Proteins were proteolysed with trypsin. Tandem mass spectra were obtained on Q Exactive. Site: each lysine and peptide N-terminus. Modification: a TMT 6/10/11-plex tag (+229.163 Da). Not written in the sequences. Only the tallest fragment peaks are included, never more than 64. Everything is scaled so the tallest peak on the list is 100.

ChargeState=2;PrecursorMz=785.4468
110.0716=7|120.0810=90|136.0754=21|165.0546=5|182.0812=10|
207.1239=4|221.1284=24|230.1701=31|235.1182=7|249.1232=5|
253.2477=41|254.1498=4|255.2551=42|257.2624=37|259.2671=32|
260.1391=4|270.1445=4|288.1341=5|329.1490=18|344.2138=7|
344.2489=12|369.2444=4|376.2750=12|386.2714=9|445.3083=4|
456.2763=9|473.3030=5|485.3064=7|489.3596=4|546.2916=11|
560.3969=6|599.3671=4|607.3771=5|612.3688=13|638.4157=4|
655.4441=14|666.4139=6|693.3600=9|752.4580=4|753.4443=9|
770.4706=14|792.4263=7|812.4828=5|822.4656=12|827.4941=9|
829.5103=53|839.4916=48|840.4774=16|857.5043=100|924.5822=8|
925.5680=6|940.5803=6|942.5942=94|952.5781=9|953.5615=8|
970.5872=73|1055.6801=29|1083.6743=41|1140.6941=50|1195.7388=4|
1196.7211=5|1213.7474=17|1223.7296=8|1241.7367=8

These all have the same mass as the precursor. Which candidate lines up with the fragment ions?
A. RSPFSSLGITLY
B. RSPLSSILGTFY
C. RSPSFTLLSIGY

B: RSPLSSILGTFY. Tally of matched b and y ions: 3 for A, 10 for B and 3 for C.

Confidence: almost certain
Explained peaks:
imm. F 120.0810
imm. Y 136.0754
y1 182.0812
int(TF-28) 221.1284
intact tag 230.1701
int(TF) 249.1232
y2 329.1490
b1 386.2714
a2 445.3083
b2-17 456.2763
b2 473.3030
b10-18^2 612.3688
b4-17 666.4139
b5-18 752.4580
b5-17 753.4443
b5 770.4706
a6 829.5103
b6-18 839.4916
b6-17 840.4774
b6 857.5043
a7 942.5942
b7-18 952.5781
b7-17 953.5615
b7 970.5872
a8 1055.6801
b8 1083.6743
b9 1140.6941
a10 1213.7474
b10-18 1223.7296
b10 1241.7367